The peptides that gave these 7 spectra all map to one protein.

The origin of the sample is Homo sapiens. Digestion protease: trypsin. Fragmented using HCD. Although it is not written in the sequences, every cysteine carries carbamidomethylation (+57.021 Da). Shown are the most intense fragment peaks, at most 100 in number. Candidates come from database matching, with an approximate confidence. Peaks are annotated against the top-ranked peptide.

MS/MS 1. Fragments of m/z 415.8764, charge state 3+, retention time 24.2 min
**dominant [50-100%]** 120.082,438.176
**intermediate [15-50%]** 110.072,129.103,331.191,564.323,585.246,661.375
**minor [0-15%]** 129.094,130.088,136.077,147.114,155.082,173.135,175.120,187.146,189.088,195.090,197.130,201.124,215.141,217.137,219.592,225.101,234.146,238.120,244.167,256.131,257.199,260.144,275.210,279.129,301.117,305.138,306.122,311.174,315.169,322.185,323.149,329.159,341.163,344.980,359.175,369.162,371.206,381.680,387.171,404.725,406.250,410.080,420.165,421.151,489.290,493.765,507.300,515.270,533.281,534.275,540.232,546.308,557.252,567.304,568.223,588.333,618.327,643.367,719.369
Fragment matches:
147.114 → y1 +K
275.210 → y2 +K
406.250 → y3 +M
507.300 → y4 +T
564.323 → y5 +G
661.375 → y6 +P
331.191 → y6 2+
404.725 → y7 2+ +F
195.090 → b2 +HG
323.149 → b3 +Q
438.176 → b4 +D
219.592 → b4 2+
585.246 → b5 +F
129.103 → y1-H2O
130.088 → y1-NH3
257.199 → y2-H2O
489.290 → y4-H2O
546.308 → y5-H2O
643.367 → y6-H2O
322.185 → y6-H2O 2+
305.138 → b3-H2O
306.122 → b3-NH3
420.165 → b4-H2O
421.151 → b4-NH3
568.223 → b5-NH3
557.252 → a5
155.082 → internal PG
238.120 → internal PGT-H2O
256.131 → internal PGT
260.144 → internal MK
301.117 → internal GQD
387.171 → internal PGTM
515.270 → internal PGTMK
110.072 → imm(H)
120.082 → imm(F)
Top candidate: HGQDFPGTMKK 99%

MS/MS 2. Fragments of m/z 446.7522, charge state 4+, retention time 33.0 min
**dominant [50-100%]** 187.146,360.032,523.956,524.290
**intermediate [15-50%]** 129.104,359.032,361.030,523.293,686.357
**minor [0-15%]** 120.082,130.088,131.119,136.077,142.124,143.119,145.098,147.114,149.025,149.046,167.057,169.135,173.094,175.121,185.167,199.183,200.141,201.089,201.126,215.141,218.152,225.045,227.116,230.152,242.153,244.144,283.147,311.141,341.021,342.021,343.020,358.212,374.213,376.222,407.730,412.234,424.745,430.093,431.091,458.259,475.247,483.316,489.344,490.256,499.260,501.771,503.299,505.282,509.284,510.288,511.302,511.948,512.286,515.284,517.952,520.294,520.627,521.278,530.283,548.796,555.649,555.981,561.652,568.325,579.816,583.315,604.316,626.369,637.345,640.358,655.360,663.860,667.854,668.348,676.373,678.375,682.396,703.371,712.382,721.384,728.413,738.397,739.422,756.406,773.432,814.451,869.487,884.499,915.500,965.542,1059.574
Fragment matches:
147.114 → y1 +K
218.152 → y2 +A
376.222 → y4 +GT
523.293 → y5 +F
686.357 → y6 +Y
814.451 → y7 +K
407.730 → y7 2+
915.500 → y8 +T
458.259 → y8 2+
501.771 → y9 2+ +S
530.283 → y10 2+ +G
579.816 → y11 2+ +V
663.860 → y13 2+ +PA
523.956 → y15 3+ +SR
561.652 → y16 3+ +I
215.141 → b2 +TI
626.369 → b6
869.487 → b9 +VGS
129.104 → y1-H2O
130.088 → y1-NH3
200.141 → y2-H2O
201.126 → y2-NH3
358.212 → y4-H2O
505.282 → y5-H2O
668.348 → y6-H2O
521.278 → y10-H2O 2+
187.146 → a2
412.234 → internal SRPA
120.082 → imm(F)
136.077 → imm(Y)
524.290 → y15 3+ iso1
Top candidate: TISRPAVGSTKYFGTAK 99%

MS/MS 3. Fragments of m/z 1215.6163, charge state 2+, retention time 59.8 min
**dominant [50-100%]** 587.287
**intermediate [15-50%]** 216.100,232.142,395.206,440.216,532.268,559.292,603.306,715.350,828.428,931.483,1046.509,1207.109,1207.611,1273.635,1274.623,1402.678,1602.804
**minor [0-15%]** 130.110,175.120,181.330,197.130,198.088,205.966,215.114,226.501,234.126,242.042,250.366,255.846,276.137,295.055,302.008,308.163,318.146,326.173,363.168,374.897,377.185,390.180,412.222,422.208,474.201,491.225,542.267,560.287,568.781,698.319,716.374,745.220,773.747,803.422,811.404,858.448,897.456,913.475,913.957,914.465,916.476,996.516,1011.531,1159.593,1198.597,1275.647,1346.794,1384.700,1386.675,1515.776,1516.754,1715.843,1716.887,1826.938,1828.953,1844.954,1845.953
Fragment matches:
175.120 → y1 +R
232.142 → y2 +G
395.206 → y3 +Y
532.268 → y4 +H
603.306 → y5 +A
803.422 → y7 +SL
931.483 → y8 +Q
1046.509 → y9 +D
1159.593 → y10 +L
1273.635 → y11 +N
1402.678 → y12 +E
1515.776 → y13 +I
1602.804 → y14 +S
858.448 → y15 2+ +L
326.173 → b3 +[Gln->pyro-Glu]-QIT
440.216 → b4 +N
587.287 → b5 +F
715.350 → b6 +Q
828.428 → b7 +L
215.114 → y2-NH3
913.475 → y8-H2O
914.465 → y8-NH3
1826.938 → y16-NH3
913.957 → y16-NH3 2+
308.163 → b3-H2O
422.208 → b4-H2O
698.319 → b6-NH3
811.404 → b7-NH3
897.456 → b8-H2O
1011.531 → b9-NH3
197.130 → a2
412.222 → a4
559.292 → a5
1207.109 → prec-NH3 2+
198.088 → internal TN-H2O
216.100 → internal TN
276.137 → internal FQ
363.168 → internal TNF
390.180 → internal NFQ
491.225 → internal TNFQ
1207.611 → prec-NH3 2+ iso1
Top candidate: [Gln->pyro-Glu]-QITNFQLSIENLDQSLAHYGR 99%

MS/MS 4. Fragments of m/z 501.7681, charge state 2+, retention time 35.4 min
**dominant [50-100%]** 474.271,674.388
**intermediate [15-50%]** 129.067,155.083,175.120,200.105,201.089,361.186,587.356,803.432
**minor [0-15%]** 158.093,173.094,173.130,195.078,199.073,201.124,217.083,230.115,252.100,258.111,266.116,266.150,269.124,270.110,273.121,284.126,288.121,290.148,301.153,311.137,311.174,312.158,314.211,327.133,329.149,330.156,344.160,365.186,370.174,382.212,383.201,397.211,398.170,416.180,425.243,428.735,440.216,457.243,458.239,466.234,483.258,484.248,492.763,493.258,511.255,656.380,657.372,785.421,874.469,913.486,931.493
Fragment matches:
175.120 → y1 +R
290.148 → y2 +N[Deamidated]
361.186 → y3 +A
474.271 → y4 +L
587.356 → y5 +I
674.388 → y6 +S
803.432 → y7 +E
874.469 → y8 +A
931.493 → y9 +G
129.067 → b2 +AG
200.105 → b3 +A
329.149 → b4 +E
416.180 → b5 +S
158.093 → y1-NH3
273.121 → y2-NH3
344.160 → y3-NH3
457.243 → y4-NH3
656.380 → y6-H2O
785.421 → y7-H2O
428.735 → y8-H2O 2+
913.486 → y9-H2O
311.137 → b4-H2O
398.170 → b5-H2O
511.255 → b6-H2O
301.153 → a4
492.763 → prec-H2O 2+
493.258 → prec-NH3 2+
173.094 → internal AE-CO
173.130 → internal SI-CO
199.073 → internal ES-H2O
201.089 → internal AE
201.124 → internal SI
217.083 → internal ES
258.111 → internal GAE
270.110 → internal AES-H2O
288.121 → internal AES
314.211 → internal SIL
Top candidate: AGAESILAN[Deamidated]R 99%

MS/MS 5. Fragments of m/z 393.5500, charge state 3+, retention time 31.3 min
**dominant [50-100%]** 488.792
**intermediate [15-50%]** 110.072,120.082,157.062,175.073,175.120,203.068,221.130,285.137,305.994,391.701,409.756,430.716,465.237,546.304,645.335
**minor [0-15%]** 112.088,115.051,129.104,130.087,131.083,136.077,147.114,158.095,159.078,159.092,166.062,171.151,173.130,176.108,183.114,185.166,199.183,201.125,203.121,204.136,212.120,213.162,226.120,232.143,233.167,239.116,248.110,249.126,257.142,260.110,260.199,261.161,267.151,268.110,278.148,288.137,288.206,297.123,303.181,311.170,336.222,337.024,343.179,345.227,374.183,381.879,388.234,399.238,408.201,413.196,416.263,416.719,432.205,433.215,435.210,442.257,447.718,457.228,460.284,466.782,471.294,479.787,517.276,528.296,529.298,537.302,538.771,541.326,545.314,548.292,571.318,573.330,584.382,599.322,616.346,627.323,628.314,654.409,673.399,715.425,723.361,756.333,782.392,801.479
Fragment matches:
175.120 → y1 +R
303.181 → y2 +Q
336.222 → y5 2+ +LVR
409.756 → y6 2+ +F
460.284 → y7 2+ +T
488.792 → y8 2+ +G
546.304 → y9 2+ +D
203.068 → b2 +SD
158.095 → y1-NH3
442.257 → y3-NH3
541.326 → y4-NH3
654.409 → y5-NH3
801.479 → y6-NH3
479.787 → y8-H2O 2+
537.302 → y9-H2O 2+
175.073 → a2
112.088 → imm(R-NH3)
120.082 → imm(F)
Top candidate: SDGTFLVRQR 99%

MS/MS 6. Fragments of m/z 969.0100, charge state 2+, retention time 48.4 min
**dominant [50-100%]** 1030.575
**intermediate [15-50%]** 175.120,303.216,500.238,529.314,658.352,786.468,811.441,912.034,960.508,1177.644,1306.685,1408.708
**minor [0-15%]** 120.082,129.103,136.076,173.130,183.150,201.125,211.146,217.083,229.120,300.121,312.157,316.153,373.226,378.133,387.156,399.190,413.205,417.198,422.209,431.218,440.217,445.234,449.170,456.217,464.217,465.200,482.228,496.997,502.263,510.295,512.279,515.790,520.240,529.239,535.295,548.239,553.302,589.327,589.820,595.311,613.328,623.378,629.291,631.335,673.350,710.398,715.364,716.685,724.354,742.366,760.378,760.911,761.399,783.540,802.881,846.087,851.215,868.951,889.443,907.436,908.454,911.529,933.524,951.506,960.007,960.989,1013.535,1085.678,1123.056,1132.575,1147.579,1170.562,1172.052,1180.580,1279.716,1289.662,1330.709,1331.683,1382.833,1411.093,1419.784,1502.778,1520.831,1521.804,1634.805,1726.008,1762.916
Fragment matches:
175.120 → y1 +R
303.216 → y2 +K
529.314 → y4 +PE
658.352 → y5 +E
933.524 → y7 +FK
1030.575 → y8 +P
515.790 → y8 2+
1177.644 → y9 +F
589.327 → y9 2+
1306.685 → y10 +Q[Deamidated]
1419.784 → y11 +L
710.398 → y11 2+
1520.831 → y12 +T
760.911 → y12 2+
811.441 → y13 2+ +T
868.951 → y14 2+ +D
201.125 → b2 +SL
316.153 → b3 +D
417.198 → b4 +T
631.335 → b6 +TL
760.378 → b7 +Q[Deamidated]
907.436 → b8 +F
1408.708 → b12
1634.805 → b14 +PE
1762.916 → b15 +K
512.279 → y4-NH3
1013.535 → y8-NH3
1289.662 → y10-NH3
399.190 → b4-H2O
500.238 → b5-H2O
613.328 → b6-H2O
742.366 → b7-H2O
889.443 → b8-H2O
173.130 → a2
960.007 → prec-H2O 2+
960.508 → prec-NH3 2+
217.083 → internal DT
229.120 → internal LD
373.226 → internal PFK
431.218 → internal LDTT
445.234 → internal TTLQ[Deamidated]
120.082 → imm(F)
Top candidate: SLDTTLQ[Deamidated]FPFKEPEKR 99%

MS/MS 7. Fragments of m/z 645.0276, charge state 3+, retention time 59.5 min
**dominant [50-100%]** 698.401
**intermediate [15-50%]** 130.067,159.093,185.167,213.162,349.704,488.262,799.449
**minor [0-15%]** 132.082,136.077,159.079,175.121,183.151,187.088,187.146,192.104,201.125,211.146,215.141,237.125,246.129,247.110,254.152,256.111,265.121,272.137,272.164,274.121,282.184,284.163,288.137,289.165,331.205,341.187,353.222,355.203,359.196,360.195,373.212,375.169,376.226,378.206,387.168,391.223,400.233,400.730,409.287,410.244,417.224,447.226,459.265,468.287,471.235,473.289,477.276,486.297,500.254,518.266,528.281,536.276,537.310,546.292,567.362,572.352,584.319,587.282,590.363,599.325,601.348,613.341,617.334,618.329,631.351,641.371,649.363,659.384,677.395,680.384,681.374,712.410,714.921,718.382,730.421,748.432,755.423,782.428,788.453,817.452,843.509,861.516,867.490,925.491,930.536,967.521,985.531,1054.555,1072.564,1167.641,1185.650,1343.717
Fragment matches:
175.121 → y1 +R
289.165 → y2 +N
417.224 → y3 +Q
488.262 → y4 +A
601.348 → y5 +I
698.401 → y6 +P
349.704 → y6 2+
799.449 → y7 +T
400.233 → y7 2+
985.531 → y8 +W
1072.564 → y9 +S
1185.650 → y10 +L
1343.717 → y12 +SA
213.162 → b2 +VI
376.226 → b3 +Y
477.276 → b4 +T
590.363 → b5 +L
677.395 → b6 +S
748.432 → b7 +A
861.516 → b8 +L
272.137 → y2-NH3
471.235 → y4-NH3
584.319 → y5-NH3
681.374 → y6-NH3
341.187 → y6-NH3 2+
782.428 → y7-NH3
391.223 → y7-H2O 2+
967.521 → y8-H2O
1054.555 → y9-H2O
1167.641 → y10-H2O
459.265 → b4-H2O
572.352 → b5-H2O
659.384 → b6-H2O
730.421 → b7-H2O
843.509 → b8-H2O
930.536 → b9-H2O
185.167 → a2
159.079 → internal SA
183.151 → internal PI-CO
187.146 → internal TL-CO
201.125 → internal LS
211.146 → internal PI
215.141 → internal TL
237.125 → internal YT-CO
247.110 → internal YT-H2O
254.152 → internal LSA-H2O
256.111 → internal SW-H2O
265.121 → internal YT
272.164 → internal LSA
274.121 → internal SW
282.184 → internal PIA
288.137 → internal WT
359.196 → internal SALS
360.195 → internal IYT-H2O
373.212 → internal TLSA
375.169 → internal SWT
378.206 → internal IYT
410.244 → internal PIAQ
136.077 → imm(Y)
159.093 → imm(W)
Top candidate: VIYTLSALSWTPIAQNR 99%

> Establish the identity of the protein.
Proto-oncogene vav (VAV1, P15498).

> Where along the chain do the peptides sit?
VIYTLSALSWTPIAQNR (108-124), QITNFQLSIENLDQSLAHYGR (382-402), HGQDFPGTMKK (567-577), AGAESILANR (679-688), SDGTFLVRQR (689-698), SLDTTLQFPFKEPEKR (756-771), TISRPAVGSTKYFGTAK (772-788).

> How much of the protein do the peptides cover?
102 of the 845 residues, or 12%.